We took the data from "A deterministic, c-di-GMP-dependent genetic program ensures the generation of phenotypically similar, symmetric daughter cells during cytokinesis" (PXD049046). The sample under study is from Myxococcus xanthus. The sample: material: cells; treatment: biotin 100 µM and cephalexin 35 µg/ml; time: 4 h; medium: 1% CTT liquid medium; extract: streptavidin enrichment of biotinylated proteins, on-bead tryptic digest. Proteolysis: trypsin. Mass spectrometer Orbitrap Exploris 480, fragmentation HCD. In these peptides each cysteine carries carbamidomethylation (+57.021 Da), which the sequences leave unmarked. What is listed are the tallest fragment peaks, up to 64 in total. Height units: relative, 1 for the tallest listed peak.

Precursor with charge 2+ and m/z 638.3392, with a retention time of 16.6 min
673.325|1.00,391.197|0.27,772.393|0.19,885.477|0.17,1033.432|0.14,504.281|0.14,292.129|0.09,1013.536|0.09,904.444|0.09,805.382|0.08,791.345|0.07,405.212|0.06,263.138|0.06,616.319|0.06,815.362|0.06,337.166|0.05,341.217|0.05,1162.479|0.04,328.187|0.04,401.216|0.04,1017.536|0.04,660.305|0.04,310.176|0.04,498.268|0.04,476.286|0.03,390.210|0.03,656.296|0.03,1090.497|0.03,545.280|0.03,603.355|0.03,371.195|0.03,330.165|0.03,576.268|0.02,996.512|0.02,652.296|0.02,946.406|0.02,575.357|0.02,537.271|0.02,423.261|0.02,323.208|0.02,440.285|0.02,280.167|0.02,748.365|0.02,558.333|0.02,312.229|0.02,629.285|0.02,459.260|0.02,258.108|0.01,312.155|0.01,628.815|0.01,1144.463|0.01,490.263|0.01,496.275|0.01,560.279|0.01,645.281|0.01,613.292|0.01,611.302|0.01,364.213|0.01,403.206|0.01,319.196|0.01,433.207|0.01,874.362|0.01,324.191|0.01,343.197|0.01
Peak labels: y3 +SQR = 390.210 | y5 +GE = 576.268 | y6 +P = 673.325 | y6++ = 337.166 | y7 +V = 772.393 | y8 +L = 885.477 | y9 +Q = 1013.536 | b2 +VY = 263.138 | b3 +Q = 391.197 | b4 +L = 504.281 | b5 +V = 603.355 | y6-NH3 = 656.296 | y9-NH3 = 996.512 | y9-H2O++ = 498.268 | a4 = 476.286 | a5 = 575.357 | int(YQ) = 292.129 | int(QLV) = 341.217 | int(YQL) = 405.212
First choice: VYQLVPGESQR, probability 99%
Modifications: none | Chemical formula: C56H90N16O18 | Calculated mass: 1274.6619 Da | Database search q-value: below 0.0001 | Measured neutral mass: 1274.664 Da | Residues the ladder does not order: V1-Y2, G7-E8, S9-R11
Another precursor seems to contribute: IESMYDSMTAK [z=2] - y3 = 319.196 | b3 = 330.165 | y5 = 537.271 | y6 = 652.296 | y7 = 815.362 | y8 = 946.406 | y9 = 1033.432 | y10 = 1162.479